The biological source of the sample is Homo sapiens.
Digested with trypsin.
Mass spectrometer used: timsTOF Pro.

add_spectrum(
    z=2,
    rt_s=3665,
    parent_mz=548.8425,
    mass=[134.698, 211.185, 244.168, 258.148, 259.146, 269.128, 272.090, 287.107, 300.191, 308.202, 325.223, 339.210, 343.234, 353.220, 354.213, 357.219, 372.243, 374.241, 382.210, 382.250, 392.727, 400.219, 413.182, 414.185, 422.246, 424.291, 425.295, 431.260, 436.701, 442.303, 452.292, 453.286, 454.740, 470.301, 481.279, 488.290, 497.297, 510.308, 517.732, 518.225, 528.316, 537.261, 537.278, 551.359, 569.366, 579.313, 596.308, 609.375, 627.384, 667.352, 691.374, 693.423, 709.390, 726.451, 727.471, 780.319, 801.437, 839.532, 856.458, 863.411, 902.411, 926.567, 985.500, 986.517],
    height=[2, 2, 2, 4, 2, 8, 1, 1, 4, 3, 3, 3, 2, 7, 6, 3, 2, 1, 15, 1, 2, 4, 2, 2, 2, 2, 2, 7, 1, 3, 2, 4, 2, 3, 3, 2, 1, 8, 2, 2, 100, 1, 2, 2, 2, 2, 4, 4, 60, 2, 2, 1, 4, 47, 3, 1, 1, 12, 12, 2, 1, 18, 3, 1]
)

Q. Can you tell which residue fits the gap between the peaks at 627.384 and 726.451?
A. Difference 99.067, in line with valine (V) (residue mass 99.068).

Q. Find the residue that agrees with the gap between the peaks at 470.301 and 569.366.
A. Measured gap 99.065 versus residue mass 99.068: a match to valine (V).

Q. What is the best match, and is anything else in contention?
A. GLSLVVPGGGIK (99%)

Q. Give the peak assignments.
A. 374.241 (y4); 431.260 (y5); 528.316 (y6); 627.384 (y7); 726.451 (y8); 839.532 (y9); 926.567 (y10); 258.148 (b3); 470.301 (b5); 569.366 (b6); 300.191 (y3-17); 357.219 (y4-17); 353.220 (b4-18); 452.292 (b5-18); 551.359 (b6-18); 442.303 (a5); 382.210 (internal-PGGGI)

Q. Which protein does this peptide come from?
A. Gamma-soluble NSF attachment protein (NAPG, Q99747), residues 270 to 281.

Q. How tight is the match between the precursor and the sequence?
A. Calculated m/z 548.8399 implies an error of +4.8 ppm.